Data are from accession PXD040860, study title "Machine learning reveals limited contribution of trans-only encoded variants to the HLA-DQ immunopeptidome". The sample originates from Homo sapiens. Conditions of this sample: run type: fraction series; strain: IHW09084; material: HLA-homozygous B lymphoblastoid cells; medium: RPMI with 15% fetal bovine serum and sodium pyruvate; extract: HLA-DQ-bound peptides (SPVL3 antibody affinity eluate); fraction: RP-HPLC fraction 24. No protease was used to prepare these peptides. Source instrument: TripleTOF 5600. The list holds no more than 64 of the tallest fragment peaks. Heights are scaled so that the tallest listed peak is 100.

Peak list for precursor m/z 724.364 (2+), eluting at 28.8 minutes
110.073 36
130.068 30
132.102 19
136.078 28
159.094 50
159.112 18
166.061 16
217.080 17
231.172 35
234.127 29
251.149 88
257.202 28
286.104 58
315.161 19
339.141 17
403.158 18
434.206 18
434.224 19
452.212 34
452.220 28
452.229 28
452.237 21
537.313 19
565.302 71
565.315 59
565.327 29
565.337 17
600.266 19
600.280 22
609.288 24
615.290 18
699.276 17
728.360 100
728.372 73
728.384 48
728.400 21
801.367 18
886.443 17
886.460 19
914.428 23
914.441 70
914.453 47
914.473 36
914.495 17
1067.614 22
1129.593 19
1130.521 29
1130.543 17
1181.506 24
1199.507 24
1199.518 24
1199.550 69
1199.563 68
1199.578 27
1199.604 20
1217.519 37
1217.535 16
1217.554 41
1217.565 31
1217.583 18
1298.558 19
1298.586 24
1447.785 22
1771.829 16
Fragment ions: y1 +L = 132.102, y2 +V = 231.172, b2 +IH = 251.149, b4 +SN = 452.229, b5 +I = 565.315, b6 +Y = 728.372, b7 +W = 914.453, b9 +TD = 1130.521, b10 +S = 1217.554, b10 2+ = 609.288, b4-H2O = 434.206, b10-H2O = 1199.550, b10-H2O 2+ = 600.280, a5 = 537.313, a7 = 886.460, HSN internal = 339.141, H immonium = 110.073, Y immonium = 136.078, W immonium = 159.094
First choice: IHSNIYWTDSVL, near certain, 99%
Cleavages seen: 8 of 11
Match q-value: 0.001
Taxon: Homo sapiens
Measured neutral mass: 1446.713 Da
Order taken from the database: I1-H2, S3-N4, T8-D9